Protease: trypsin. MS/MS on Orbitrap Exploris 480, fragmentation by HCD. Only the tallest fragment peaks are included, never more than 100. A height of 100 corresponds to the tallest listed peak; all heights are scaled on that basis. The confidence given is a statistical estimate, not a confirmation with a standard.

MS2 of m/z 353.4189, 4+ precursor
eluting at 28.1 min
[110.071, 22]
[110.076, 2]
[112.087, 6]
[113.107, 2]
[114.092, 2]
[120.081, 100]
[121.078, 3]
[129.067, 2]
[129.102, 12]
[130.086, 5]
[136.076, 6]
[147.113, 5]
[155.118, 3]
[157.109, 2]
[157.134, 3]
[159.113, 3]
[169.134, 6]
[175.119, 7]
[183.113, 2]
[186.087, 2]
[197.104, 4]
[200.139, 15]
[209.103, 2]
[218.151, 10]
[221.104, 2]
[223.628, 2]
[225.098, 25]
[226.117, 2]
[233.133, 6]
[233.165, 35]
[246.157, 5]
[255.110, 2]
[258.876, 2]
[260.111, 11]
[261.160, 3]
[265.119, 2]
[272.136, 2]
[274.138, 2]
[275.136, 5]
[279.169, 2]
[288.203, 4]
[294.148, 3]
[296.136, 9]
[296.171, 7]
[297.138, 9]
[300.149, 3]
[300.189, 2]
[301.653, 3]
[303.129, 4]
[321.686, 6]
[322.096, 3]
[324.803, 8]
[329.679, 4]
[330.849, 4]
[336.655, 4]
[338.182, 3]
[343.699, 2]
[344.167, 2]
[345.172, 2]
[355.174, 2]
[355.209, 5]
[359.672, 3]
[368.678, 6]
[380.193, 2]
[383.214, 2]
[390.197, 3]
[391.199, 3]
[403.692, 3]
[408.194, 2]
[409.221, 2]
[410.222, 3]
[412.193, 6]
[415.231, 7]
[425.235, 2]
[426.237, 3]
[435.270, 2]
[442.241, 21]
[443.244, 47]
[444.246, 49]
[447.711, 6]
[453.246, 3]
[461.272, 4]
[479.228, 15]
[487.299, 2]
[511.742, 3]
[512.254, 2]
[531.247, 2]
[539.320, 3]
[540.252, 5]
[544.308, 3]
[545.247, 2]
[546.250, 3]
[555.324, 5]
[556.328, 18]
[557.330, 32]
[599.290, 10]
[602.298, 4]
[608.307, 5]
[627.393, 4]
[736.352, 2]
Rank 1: M[Oxidation]IAGGAASHSEHAR
Confidence: very likely, 90%
Alternatives: none in contention
Modifications: oxidation on M1
Elemental formula: C56H91N21O20S
Mass error: -0.4 ppm
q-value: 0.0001
Order not fixed by the main ion series: M1-A3, G5-A6
Ions assigned: 175.119 -> y1 | 246.157 -> y2 | 383.214 -> y3 | 512.254 -> y4 | 599.290 -> y5 | 300.149 -> y5 2+ | 736.352 -> y6 | 368.678 -> y6 2+ | 412.193 -> y7 2+ | 447.711 -> y8 2+ | 511.742 -> y10 2+ | 540.252 -> y11 2+ | 157.109 -> y1-H2O | 359.672 -> y6-H2O 2+ | 531.247 -> y11-H2O 2+ | 453.246 -> b6-CH4SO | 233.133 -> a2 | 110.071 -> immonium H | 112.087 -> immonium R-NH3